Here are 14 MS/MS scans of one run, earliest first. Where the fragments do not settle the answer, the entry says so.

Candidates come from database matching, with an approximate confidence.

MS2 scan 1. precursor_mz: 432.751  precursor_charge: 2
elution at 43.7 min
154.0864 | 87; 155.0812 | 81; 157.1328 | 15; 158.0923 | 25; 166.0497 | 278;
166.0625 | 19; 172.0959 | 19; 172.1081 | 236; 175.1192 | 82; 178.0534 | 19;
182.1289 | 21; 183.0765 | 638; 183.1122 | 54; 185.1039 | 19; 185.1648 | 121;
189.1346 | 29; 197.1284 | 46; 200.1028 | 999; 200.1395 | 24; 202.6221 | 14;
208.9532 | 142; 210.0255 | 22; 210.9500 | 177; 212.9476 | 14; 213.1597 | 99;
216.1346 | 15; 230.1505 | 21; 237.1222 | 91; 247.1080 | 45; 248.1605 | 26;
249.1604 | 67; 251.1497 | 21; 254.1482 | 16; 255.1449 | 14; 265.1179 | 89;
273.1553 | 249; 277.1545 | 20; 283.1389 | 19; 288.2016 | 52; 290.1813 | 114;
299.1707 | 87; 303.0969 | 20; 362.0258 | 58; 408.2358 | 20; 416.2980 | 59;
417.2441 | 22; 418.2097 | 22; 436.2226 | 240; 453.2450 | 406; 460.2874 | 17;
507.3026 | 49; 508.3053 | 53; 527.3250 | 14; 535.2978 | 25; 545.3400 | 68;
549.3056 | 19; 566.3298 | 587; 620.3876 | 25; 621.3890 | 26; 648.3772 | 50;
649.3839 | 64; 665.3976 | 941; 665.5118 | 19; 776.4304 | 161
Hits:
#1 AQVIYTR(+14.02): 0.85
#2 something unlisted: 0.15
Ions assigned: a2 at 172.1081 | b2-NH3 at 183.0765 | internal VI-CO at 185.1648 | y1 at 189.1346 | b2 at 200.1028 | internal VI at 213.1597 | internal YT-CO at 237.1222 | internal YT-H2O at 247.1080 | internal IY-CO at 249.1604 | internal YT at 265.1179 | y2-NH3 at 273.1553 | internal IY at 277.1545 | y2 at 290.1813 | b3 at 299.1707 | y3-NH3 at 436.2226 | y3 at 453.2450 | y4-NH3 at 549.3056 | y4 at 566.3298 | y5-NH3 at 648.3772 | y5 at 665.3976 | y6-NH3 at 776.4304

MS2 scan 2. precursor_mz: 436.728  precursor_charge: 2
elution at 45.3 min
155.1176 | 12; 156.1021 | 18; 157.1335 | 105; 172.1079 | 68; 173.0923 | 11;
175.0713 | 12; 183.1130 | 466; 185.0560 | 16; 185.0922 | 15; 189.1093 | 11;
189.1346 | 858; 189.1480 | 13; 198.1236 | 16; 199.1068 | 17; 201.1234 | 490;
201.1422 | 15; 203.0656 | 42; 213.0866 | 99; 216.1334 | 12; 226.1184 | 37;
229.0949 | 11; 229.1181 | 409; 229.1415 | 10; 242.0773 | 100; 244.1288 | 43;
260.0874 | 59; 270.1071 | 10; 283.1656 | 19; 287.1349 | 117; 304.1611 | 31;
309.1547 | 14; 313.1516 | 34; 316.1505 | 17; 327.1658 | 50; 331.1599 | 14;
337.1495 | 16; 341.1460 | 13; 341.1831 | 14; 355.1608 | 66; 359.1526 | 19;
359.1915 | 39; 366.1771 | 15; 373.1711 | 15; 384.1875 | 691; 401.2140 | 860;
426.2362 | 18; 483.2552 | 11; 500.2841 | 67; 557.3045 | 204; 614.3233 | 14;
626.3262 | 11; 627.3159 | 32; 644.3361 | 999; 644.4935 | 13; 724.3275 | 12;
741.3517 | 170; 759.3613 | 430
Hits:
#1 LDSGVPDR(+14.02): 0.90
Ions assigned: y1-NH3 at 172.1079 | internal DS-CO at 175.0713 | internal DS-H2O at 185.0560 | internal PD-CO at 185.0922 | y1 at 189.1346 | a2 at 201.1234 | internal DS at 203.0656 | internal PD at 213.0866 | internal SGV-H2O at 226.1184 | b2 at 229.1181 | internal DSG-H2O at 242.0773 | internal SGV at 244.1288 | internal DSG at 260.0874 | y2-NH3 at 287.1349 | y2 at 304.1611 | b3 at 316.1505 | internal SGVP at 341.1831 | b4-H2O at 355.1608 | b4 at 373.1711 | y3-NH3 at 384.1875 | y3 at 401.2140 | y4-NH3 at 483.2552 | y4 at 500.2841 | y5 at 557.3045 | y6-H2O at 626.3262 | y6 at 644.3361 | y7-H2O at 741.3517 | y7 at 759.3613

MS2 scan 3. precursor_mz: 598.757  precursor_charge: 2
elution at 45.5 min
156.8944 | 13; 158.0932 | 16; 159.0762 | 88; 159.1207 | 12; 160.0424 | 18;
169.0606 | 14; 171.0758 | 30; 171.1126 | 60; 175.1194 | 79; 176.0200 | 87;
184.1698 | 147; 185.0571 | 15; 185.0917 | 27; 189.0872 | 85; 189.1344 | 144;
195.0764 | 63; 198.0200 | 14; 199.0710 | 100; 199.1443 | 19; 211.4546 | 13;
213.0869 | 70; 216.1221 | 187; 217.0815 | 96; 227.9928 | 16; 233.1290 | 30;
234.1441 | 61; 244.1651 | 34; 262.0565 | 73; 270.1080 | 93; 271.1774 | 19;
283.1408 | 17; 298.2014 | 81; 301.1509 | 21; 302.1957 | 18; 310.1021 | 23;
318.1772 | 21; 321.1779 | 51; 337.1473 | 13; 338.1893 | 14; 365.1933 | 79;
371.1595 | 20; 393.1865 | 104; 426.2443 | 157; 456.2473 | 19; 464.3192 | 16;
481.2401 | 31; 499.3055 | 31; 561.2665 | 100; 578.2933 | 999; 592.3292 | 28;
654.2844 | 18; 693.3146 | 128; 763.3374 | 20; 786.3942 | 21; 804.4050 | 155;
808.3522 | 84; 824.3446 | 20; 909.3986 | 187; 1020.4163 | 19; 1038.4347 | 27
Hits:
#1 ASETDDPYE(+14.02)R: 0.75
#2 ASETDDPYER(+14.02): 0.15
Localization is not certain.
Ions assigned, taking the likeliest candidate: y1-NH3 at 158.0932 | b2 at 159.0762 | y1 at 175.1194 | internal DP-CO at 185.0917 | internal SE-CO at 189.0872 | internal SE-H2O at 199.0710 | internal DP at 213.0869 | internal SE at 217.0815 | b3-H2O at 270.1080 | y2-NH3 at 301.1509 | y2 at 318.1772 | b4-H2O at 371.1595 | y3 at 481.2401 | y4-NH3 at 561.2665 | y4 at 578.2933 | y5 at 693.3146 | y6 at 808.3522 | y7 at 909.3986 | y8-H2O at 1020.4163 | y8 at 1038.4347

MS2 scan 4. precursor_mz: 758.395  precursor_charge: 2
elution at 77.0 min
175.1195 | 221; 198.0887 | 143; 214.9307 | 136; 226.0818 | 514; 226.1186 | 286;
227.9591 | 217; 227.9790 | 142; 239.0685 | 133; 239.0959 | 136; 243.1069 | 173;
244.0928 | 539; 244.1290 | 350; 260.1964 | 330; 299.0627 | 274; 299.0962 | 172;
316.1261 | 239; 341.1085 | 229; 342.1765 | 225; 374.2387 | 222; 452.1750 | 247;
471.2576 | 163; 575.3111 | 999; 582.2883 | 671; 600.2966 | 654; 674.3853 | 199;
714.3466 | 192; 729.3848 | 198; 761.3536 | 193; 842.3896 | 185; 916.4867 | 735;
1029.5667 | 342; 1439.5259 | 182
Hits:
#1 (+27.99)-SQDKLNQVSNNIK: 0.90
Ions assigned: b2-H2O at 226.0818 | internal NQ at 243.1069 | b2 at 244.0928 | internal DK at 244.1290 | y2 at 260.1964 | internal SNN at 316.1261 | b3-H2O at 341.1085 | internal NQV at 342.1765 | y3 at 374.2387 | y4-NH3 at 471.2576 | y5 at 575.3111 | b5-H2O at 582.2883 | b5 at 600.2966 | y6 at 674.3853 | b6 at 714.3466 | b7 at 842.3896 | y8 at 916.4867 | y9 at 1029.5667

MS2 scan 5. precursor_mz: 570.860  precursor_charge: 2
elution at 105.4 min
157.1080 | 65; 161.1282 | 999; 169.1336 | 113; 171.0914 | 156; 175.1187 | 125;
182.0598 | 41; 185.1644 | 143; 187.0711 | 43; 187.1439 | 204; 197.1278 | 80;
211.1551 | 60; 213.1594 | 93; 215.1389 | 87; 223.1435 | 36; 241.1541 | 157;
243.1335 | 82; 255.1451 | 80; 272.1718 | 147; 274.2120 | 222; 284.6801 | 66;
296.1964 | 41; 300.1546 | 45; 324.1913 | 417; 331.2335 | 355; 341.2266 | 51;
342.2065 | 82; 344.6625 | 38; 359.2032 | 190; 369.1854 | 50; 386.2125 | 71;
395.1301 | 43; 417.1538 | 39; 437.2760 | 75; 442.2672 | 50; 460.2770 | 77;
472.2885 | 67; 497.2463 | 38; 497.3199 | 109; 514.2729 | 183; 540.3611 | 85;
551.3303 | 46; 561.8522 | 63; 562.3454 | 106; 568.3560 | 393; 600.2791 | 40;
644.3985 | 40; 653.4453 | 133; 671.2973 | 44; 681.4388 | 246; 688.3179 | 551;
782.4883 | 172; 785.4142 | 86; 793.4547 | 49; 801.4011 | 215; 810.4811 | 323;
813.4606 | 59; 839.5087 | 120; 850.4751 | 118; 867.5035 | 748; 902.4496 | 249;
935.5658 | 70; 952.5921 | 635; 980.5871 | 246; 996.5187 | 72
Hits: no reliable match

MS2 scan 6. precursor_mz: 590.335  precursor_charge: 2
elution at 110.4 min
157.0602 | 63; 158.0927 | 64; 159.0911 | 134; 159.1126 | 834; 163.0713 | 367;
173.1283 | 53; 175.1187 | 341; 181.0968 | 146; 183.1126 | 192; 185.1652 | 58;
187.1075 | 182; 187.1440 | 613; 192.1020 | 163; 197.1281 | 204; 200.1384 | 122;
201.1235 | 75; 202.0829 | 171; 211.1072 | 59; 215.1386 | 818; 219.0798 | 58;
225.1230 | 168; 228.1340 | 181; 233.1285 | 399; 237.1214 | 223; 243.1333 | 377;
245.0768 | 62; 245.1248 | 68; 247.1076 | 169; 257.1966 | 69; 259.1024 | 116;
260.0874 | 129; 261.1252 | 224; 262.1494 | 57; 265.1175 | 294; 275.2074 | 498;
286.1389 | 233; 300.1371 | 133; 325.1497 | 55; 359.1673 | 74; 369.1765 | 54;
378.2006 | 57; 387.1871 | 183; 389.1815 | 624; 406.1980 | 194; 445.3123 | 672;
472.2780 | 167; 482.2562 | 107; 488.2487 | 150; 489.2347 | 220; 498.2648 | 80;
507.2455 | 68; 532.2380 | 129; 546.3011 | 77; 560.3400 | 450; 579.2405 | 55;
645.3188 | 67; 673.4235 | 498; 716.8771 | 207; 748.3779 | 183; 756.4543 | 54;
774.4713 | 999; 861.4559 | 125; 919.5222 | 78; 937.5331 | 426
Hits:
#1 (+27.99)-TIYTIDGLKK: 0.85
#2 something unlisted: 0.15
Ions assigned: a2 at 215.1386 | b2-H2O at 225.1230 | b2 at 243.1333 | y2-H2O at 257.1966 | y2 at 275.2074 | internal IDG at 286.1389 | a3 at 378.2006 | internal TIDG at 387.1871 | b3 at 406.1980 | y4 at 445.3123 | b4-H2O at 489.2347 | b4 at 507.2455 | y5 at 560.3400 | y6 at 673.4235 | y7-H2O at 756.4543 | y7 at 774.4713 | y8-H2O at 919.5222 | y8 at 937.5331

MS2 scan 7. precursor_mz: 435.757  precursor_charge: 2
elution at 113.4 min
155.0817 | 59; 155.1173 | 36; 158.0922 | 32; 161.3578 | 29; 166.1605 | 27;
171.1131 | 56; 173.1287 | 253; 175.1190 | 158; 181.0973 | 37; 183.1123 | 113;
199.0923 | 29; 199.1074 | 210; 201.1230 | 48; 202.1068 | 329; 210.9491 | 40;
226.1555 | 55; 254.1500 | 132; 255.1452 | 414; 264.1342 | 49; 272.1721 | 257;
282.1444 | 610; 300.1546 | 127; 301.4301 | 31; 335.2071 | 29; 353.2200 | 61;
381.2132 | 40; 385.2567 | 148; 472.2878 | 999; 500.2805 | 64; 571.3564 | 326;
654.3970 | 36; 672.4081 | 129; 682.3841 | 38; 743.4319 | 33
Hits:
#1 TPSISPVR(+14.02): 0.40
#2 AVVESLPR: 0.40
#3 something unlisted: 0.20
More than one sequence is compatible with the scan.
Ions assigned, taking the likeliest candidate: a2 at 171.1131 | b2-H2O at 181.0973 | b2 at 199.1074 | b4-H2O at 381.2132 | y3 at 385.2567 | y4 at 472.2878 | y6-H2O at 654.3970 | y6 at 672.4081 | b7 at 682.3841

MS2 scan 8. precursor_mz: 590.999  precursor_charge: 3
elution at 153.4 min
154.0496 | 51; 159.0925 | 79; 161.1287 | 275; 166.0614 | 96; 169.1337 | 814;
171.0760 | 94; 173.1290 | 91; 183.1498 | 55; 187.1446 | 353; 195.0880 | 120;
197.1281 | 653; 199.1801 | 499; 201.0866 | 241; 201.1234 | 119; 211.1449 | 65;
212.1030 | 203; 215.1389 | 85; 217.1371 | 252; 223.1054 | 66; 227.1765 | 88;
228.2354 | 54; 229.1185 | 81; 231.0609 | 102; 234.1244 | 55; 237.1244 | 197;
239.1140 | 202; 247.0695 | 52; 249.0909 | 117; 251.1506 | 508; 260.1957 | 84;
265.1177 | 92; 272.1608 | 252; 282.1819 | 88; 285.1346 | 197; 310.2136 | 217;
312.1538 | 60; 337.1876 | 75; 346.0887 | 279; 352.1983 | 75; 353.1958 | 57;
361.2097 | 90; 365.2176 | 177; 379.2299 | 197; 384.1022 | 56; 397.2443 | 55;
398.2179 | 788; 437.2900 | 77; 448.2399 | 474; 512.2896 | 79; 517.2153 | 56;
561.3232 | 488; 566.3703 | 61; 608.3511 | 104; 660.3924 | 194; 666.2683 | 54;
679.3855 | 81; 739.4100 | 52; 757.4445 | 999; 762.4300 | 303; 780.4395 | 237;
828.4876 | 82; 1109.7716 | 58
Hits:
#1 IHFPLATYAPVISAEK(+14.02): 0.65
#2 IHFPLATYAPVISAE(+14.02)K: 0.25
Localization is not certain.
Ions assigned, taking the likeliest candidate: y1 at 161.1287 | internal PV-CO at 169.1337 | internal IS-CO at 173.1290 | internal PL-CO at 183.1498 | internal PV at 197.1281 | internal AE at 201.0866 | internal IS at 201.1234 | internal PL at 211.1449 | internal TY-CO at 237.1244 | b2 at 251.1506 | internal TY at 265.1177 | y2-H2O at 272.1608 | internal PLA at 282.1819 | internal HF at 285.1346 | internal PVI at 310.2136 | y3 at 361.2097 | y7++ at 379.2299 | internal PVIS at 397.2443 | b3 at 398.2179 | y4 at 448.2399 | y5 at 561.3232 | b5 at 608.3511 | y6 at 660.3924 | b6 at 679.3855 | y7 at 757.4445 | b7-H2O at 762.4300 | b7 at 780.4395 | y8 at 828.4876

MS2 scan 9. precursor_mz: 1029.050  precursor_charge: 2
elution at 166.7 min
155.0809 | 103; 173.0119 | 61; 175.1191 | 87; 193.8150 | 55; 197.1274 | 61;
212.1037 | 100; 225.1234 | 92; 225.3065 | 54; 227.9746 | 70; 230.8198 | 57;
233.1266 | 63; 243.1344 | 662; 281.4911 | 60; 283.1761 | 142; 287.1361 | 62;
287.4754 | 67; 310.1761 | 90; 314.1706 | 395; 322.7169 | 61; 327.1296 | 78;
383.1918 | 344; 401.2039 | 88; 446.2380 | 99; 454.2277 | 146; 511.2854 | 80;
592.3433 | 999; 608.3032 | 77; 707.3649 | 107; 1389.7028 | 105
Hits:
#1 (+27.99)-TLASAGGPDNLVLLDPGKYK: 0.40
#2 something unlisted: 0.60
Ions assigned: internal GP at 155.0809 | internal GGP at 212.1037 | b2-H2O at 225.1234 | b2 at 243.1344 | internal PGK at 283.1761 | internal ASAG at 287.1361 | y2 at 310.1761 | b3 at 314.1706 | internal PDN at 327.1296 | b4-H2O at 383.1918 | b4 at 401.2039 | internal PGKY at 446.2380 | b5-H2O at 454.2277 | y5 at 592.3433 | y6 at 707.3649

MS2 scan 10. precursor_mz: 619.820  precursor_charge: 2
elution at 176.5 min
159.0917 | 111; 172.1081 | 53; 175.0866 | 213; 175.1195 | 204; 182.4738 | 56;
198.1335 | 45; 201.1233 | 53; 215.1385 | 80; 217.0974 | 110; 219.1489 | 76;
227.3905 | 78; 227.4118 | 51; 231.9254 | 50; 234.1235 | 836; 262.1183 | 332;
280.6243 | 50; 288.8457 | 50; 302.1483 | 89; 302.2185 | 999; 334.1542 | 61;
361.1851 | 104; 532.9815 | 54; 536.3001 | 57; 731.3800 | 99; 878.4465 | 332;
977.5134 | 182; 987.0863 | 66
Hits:
#1 NFVFWQDIR(+14.02): 0.60
#2 NFVFWQD(+14.02)IR: 0.15
#3 something unlisted: 0.25
Localization is not certain.
Ions assigned, taking the likeliest candidate: Imm-W at 159.0917 | y1-NH3 at 172.1081 | a2 at 234.1235 | b2 at 262.1183 | y2 at 302.2185 | internal FW at 334.1542 | b3 at 361.1851 | y5 at 731.3800 | y6 at 878.4465 | y7 at 977.5134

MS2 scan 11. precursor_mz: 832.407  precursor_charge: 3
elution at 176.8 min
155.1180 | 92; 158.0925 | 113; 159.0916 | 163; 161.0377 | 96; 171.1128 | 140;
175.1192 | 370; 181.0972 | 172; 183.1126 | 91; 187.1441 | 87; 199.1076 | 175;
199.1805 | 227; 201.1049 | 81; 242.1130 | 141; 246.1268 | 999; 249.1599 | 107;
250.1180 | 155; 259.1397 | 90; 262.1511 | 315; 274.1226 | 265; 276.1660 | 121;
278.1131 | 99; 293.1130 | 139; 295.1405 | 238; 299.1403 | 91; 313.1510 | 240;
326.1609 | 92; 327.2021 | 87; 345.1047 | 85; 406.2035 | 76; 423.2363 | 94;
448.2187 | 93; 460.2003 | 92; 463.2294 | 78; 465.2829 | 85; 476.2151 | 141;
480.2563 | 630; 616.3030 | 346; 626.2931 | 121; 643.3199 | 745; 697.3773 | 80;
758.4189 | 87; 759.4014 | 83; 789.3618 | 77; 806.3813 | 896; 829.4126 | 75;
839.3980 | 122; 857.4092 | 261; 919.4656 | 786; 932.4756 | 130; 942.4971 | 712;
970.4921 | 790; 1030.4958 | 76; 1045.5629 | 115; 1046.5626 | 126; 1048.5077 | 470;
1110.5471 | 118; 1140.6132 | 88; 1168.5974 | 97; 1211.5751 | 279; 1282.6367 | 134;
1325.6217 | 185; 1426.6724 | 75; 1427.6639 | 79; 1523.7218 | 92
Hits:
#1 C(+57.02)IWRPGSLPTNYELYYGFTR picked at isotope +2: 0.99
Ions assigned: y1-NH3 at 158.0925 | Imm-W at 159.0916 | internal PT-CO at 171.1128 | y1 at 175.1192 | internal PT-H2O at 181.0972 | internal PT at 199.1076 | internal PGS at 242.1130 | a2 at 246.1268 | internal NY-CO at 250.1180 | y2-NH3 at 259.1397 | b2 at 274.1226 | y2 at 276.1660 | internal NY at 278.1131 | internal YE at 293.1130 | internal PTN-H2O at 295.1405 | internal PTN at 313.1510 | y3-NH3 at 406.2035 | y3 at 423.2363 | b3 at 460.2003 | y4-NH3 at 463.2294 | internal PTNY at 476.2151 | y4 at 480.2563 | b4 at 616.3030 | y5-NH3 at 626.2931 | y5 at 643.3199 | y6-NH3 at 789.3618 | y6 at 806.3813 | a7 at 829.4126 | b7-H2O at 839.3980 | b7 at 857.4092 | y7 at 919.4656 | a8 at 942.4971 | b8 at 970.4921 | y8-H2O at 1030.4958 | y8 at 1048.5077 | y18++ at 1110.5471 | b10 at 1168.5974 | y9 at 1211.5751 | b11 at 1282.6367 | y10 at 1325.6217 | y11 at 1426.6724 | y11 13C at 1427.6639 | y12 at 1523.7218

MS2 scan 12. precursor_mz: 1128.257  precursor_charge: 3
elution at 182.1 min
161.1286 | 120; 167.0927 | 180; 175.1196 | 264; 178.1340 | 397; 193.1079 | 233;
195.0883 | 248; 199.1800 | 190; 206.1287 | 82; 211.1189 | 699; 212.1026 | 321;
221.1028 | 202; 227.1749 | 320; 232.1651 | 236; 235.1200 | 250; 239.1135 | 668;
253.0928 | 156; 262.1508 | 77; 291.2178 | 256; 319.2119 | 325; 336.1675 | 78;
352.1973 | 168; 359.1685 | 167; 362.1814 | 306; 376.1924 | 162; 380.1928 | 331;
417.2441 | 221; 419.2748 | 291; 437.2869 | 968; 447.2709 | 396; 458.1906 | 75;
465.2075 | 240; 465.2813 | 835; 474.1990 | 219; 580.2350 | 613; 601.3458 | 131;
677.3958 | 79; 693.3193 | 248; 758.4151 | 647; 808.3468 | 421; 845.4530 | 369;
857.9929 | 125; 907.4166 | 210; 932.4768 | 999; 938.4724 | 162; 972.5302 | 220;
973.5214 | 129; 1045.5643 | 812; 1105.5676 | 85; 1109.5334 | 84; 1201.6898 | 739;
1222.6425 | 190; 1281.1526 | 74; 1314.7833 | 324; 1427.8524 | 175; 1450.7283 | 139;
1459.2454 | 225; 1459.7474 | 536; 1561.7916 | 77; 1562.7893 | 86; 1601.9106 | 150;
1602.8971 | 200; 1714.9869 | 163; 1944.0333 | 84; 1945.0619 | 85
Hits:
#1 IITHPNFNGNTLDND(+57.02)IM(+15.99)LIKLSSPATLNSR: 0.20
#2 IITHPNFNGNTLDNDIM(+15.99)LIK(+57.02)LSSPATLNSR: 0.15
#3 something unlisted: 0.65
Localization is not certain.
Ions assigned, taking the likeliest candidate: y1 at 175.1196 | a2 at 199.1800 | b2 at 227.1749 | y2 at 262.1508 | internal THP at 336.1675 | internal ITH at 352.1973 | y3-NH3 at 359.1685 | y3 at 376.1924 | a4 at 437.2869 | b4-H2O at 447.2709 | b4 at 465.2813 | y7 at 758.4151 | y8 at 845.4530 | y9 at 932.4768 | y17++ at 973.5214 | y10 at 1045.5643 | y26-H2O++ at 1450.7283 | y26++ at 1459.7474

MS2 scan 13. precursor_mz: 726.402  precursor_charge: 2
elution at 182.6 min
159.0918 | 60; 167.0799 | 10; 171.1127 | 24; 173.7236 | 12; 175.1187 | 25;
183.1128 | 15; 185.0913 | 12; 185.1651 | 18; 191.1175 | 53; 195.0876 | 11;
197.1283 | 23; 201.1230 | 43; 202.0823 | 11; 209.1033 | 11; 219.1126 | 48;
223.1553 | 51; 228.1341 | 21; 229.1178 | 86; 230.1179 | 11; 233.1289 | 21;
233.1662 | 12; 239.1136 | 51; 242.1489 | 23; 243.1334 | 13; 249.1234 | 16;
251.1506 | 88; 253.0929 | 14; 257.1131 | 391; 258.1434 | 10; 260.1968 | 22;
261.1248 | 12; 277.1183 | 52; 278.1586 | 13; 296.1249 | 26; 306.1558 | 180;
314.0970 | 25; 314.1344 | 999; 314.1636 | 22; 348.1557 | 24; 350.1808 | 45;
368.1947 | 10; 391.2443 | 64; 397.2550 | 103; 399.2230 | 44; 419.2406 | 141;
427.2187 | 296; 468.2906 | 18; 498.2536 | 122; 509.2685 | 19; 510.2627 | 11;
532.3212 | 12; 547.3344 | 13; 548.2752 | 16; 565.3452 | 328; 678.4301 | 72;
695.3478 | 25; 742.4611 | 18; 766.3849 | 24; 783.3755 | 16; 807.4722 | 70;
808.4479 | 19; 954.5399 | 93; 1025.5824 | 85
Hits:
#1 (+27.99)-DLGLAFEIPAHIK: 0.85
#2 something unlisted: 0.15
Ions assigned: internal LG at 171.1127 | internal AF-CO at 191.1175 | internal AH at 209.1033 | internal AF at 219.1126 | internal HI-CO at 223.1553 | a2 at 229.1178 | internal GLA at 242.1489 | internal EI at 243.1334 | internal FE-CO at 249.1234 | internal HI at 251.1506 | b2 at 257.1131 | y2 at 260.1968 | internal FE at 277.1183 | b3-H2O at 296.1249 | internal PAH at 306.1558 | b3 at 314.1344 | internal AFE at 348.1557 | y3 at 397.2550 | a4 at 399.2230 | internal IPAH at 419.2406 | b4 at 427.2187 | y4 at 468.2906 | b5 at 498.2536 | y5 at 565.3452 | y6 at 678.4301 | y7 at 807.4722 | y8 at 954.5399 | y9 at 1025.5824

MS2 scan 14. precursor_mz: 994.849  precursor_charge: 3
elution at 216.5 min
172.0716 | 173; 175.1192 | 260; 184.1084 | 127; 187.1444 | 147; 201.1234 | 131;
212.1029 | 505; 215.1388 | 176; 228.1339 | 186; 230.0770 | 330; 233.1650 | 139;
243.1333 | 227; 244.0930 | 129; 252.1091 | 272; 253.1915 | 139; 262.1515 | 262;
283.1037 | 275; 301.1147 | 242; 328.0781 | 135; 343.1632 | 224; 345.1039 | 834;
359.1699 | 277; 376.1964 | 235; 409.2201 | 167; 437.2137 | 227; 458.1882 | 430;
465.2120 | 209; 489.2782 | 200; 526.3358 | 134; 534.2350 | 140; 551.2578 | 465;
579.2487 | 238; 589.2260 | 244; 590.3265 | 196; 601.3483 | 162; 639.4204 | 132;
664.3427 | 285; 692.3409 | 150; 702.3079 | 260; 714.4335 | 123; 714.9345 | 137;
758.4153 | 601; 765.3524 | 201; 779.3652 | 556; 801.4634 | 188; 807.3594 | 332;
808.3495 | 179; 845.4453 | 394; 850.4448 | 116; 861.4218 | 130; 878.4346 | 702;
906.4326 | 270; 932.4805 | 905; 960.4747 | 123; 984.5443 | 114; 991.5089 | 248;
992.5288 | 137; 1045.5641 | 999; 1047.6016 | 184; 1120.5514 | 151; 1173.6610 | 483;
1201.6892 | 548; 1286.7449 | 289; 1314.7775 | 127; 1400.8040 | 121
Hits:
#1 HPNFNGNTLDNDIMLIKLSSPATLNSR: 0.90
Ions assigned: y1 at 175.1192 | y2 at 262.1515 | internal LDN at 343.1632 | internal DND at 345.1039 | y3-NH3 at 359.1699 | y3 at 376.1964 | internal LDND at 458.1882 | y4 at 489.2782 | y5 at 590.3265 | y7 at 758.4153 | y8 at 845.4453 | y9 at 932.4805 | b17-H2O++ at 960.4747 | y10 at 1045.5641 | y11 at 1173.6610 | y12 at 1286.7449

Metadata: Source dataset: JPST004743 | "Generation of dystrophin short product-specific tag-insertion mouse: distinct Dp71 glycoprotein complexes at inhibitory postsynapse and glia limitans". Organism: Mus musculus. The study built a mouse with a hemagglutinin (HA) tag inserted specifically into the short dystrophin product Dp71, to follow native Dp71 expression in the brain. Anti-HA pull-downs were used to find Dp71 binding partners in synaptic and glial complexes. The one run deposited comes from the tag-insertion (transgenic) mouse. The proteins were cleaved with trypsin. The fragmentation method was HCD, and the measurements were made on Q Exactive.